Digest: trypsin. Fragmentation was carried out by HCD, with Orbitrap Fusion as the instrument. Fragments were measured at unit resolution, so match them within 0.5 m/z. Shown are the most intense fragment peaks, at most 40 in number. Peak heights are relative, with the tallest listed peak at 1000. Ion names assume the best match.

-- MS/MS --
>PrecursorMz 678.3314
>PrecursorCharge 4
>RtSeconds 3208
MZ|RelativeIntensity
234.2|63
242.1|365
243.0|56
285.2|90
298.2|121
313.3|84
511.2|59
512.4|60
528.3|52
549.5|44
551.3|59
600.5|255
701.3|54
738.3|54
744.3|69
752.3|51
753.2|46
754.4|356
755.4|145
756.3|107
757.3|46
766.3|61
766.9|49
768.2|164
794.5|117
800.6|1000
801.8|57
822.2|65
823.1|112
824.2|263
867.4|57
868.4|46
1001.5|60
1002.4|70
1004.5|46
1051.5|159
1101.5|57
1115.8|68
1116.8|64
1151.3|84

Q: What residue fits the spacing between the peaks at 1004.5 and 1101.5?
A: The step is 97.0; proline (P) has residue mass 97.1 and matches it.

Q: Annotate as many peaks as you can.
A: 234.2 y2; 528.3 y4; 754.4 y6; 867.4 y7; 1004.5 y8; 1101.5 y9; 551.3 y9 2+; 822.2 y14 2+; 1001.5 y17 2+; 1115.8 y19 2+; 1151.3 y20 2+; 242.1 b3; 313.3 b4; 511.2 y4-NH3; 285.2 a4; 755.4 y6 iso1

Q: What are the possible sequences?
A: {"AGLAPAEVDEDGKEINPHIPEYMSK": "99%"}

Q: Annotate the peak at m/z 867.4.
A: At m/z 867.4 the ion is y7, which denotes the last 7 residues (IPEYMSK), charge 1+.

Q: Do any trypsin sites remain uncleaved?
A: 1, located after K13.

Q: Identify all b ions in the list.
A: b3 and b4.

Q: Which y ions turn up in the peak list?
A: y2, y4, y6, y7, y8, y9, y14, y17, y19 and y20.